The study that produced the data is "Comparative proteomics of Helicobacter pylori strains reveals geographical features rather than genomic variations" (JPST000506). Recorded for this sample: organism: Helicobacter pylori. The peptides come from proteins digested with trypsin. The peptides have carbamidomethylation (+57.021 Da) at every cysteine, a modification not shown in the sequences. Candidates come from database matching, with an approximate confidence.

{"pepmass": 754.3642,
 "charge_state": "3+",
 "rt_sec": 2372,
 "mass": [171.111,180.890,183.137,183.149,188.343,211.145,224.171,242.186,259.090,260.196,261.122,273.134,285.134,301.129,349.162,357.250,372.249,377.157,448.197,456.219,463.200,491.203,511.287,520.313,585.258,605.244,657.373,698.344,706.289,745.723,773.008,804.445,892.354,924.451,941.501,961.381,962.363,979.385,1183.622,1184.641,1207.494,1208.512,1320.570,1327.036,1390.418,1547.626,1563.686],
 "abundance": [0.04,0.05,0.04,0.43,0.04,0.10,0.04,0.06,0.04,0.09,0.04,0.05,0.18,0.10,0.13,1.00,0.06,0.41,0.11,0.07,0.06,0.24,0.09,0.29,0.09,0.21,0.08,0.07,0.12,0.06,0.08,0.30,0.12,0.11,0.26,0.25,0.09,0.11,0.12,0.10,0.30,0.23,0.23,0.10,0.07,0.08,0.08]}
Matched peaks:
| m/z | ion |
|---|---|
| 260.196 | y2+ +IK |
| 357.250 | y3+ +P |
| 520.313 | y4+ +Y |
| 657.373 | y5+ +H |
| 804.445 | y6+ +F |
| 941.501 | y7+ +H |
| 1183.622 | y9+ +EL |
| 377.157 | b3+ +(-17.03)-QQH |
| 491.203 | b4+ +N |
| 605.244 | b5+ +N |
| 706.289 | b6+ +T |
| 892.354 | b8+ +GE |
| 979.385 | b9+ +S |
| 1207.494 | b11+ +VE |
| 1320.570 | b12+ +L |
| 242.186 | y2-H2O+ |
| 961.381 | b9-H2O+ |
| 962.363 | b9-NH3+ |
| 349.162 | a3+ |
| 183.149 | int PI-CO |
| 211.145 | int PI |
| 261.122 | int YP |
| 273.134 | int HY-CO |
| 285.134 | int HF |
| 301.129 | int HY |
| 448.197 | int FHY |
| 585.258 | int HFHY |
First choice: (-17.03)-QQHNNTGESVELHFHYPIK (almost certain)
Mods: cyclisation to pyroglutamate on the N-terminus
Monoisotopic mass: 2260.0661 Da
Explained intensity: 79%
Backbone bonds with an ion: 14 of 18
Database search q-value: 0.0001
Measured neutral mass: 2260.071 Da
Residues the ladder does not order: Q1-H3, G7-E8, I18-K19